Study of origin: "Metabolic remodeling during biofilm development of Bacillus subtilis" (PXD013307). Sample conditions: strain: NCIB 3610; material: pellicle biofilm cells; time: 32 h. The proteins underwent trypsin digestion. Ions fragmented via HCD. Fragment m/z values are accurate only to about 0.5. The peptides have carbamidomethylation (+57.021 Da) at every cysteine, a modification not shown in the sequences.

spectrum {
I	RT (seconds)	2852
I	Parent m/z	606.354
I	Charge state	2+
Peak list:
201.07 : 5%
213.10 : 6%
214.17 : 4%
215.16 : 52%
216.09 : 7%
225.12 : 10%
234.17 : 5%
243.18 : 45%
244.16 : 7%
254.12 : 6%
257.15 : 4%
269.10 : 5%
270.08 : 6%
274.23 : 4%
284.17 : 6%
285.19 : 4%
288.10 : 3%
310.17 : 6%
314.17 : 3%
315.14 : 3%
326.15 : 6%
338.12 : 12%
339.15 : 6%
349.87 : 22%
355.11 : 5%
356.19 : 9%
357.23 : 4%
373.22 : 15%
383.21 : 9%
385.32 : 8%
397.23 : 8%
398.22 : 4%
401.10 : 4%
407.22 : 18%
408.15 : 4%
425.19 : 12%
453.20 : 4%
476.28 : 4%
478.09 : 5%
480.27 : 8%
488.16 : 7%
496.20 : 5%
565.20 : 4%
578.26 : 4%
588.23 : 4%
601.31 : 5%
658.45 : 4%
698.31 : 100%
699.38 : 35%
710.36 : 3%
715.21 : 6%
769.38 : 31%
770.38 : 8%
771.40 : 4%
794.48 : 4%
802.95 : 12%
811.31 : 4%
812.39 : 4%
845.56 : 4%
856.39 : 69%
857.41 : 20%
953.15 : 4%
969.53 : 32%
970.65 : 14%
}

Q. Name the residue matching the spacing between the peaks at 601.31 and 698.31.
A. The gap equals 97.00 and corresponds to proline (P), which has a residue mass of 97.05.

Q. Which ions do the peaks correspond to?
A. y2+ +VR = 274.23, y3+ +V = 373.22, y4+ +D = 488.16, y5+ +L = 601.31, y6+ +P = 698.31, y6++ = 349.87, y7+ +A = 769.38, y8+ +S = 856.39, y9+ +L = 969.53, b2+ +EL = 243.18, b3+ +L = 356.19, y2-NH3+ = 257.15, b2-H2O+ = 225.12, b3-H2O+ = 338.12, b4-H2O+ = 425.19, b5-H2O+ = 496.20, a2+ = 215.16, y6+ isotope = 699.38, y7+ isotope = 770.38, y8+ isotope = 857.41, y9+ isotope = 970.65

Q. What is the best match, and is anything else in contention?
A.
1) ELLSAPLDVVR, probability 99%

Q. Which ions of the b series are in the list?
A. b2 and b3.

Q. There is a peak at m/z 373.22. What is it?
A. m/z 373.22 is due to y3+, that is, the last 3 residues (VVR), charge 1+.

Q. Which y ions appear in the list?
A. y2, y3, y4, y5, y6, y7, y8 and y9.